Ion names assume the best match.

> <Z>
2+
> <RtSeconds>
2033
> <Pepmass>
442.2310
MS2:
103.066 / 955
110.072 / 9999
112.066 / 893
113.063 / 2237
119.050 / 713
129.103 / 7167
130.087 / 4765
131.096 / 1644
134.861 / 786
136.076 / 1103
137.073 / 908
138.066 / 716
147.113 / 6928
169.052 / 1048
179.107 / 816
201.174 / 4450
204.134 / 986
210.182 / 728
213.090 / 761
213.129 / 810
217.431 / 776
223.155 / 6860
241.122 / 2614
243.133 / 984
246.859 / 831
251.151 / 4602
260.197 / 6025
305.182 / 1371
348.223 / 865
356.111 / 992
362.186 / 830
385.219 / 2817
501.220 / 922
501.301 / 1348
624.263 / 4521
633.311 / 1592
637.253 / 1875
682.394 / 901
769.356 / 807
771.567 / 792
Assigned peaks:
- y1, 147.113
- y2, 260.197
- y5, 633.311
- b2, 251.151
- b5, 624.263
- y1-H2O, 129.103
- y1-NH3, 130.087
- b3-H2O, 362.186
- a2, 223.155
- int IE, 243.133
- imm H, 110.072
Best match: HIEEDLK
How sure: fairly high
Modifications: none
Elemental formula: C38H62N10O14
Calculated mass: 882.4447 Da
Error: +3.1 ppm
Intensity explained: 60%
Backbone bonds with an ion: 3 of 6
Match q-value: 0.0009
From protein: UspA domain-containing protein (LOC112294203, A0A2K1L2D2)
Position in protein: 157-163
Species: Physcomitrium patens

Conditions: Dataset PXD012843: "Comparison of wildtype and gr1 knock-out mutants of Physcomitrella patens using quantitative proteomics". Biological source: Physcomitrium patens. The study asks how loss of the plastid/mitochondrial glutathione reductase GR1 affects the moss proteome and redox balance. Wild-type background (redox sensor line) and gr1 knockout protonema were metabolically labelled with 15N and mixed, under low light or after 1 h of high light, with one label swap per light condition. Recorded for this sample: material: protonema; treatment: high light; time: 1 h; mixed genotypes: wild type background (plastid roGFP2 sensor line) and gr1 knockout. Enzyme: trypsin. The measurements used Q Exactive as the mass spectrometer and HCD for fragmentation.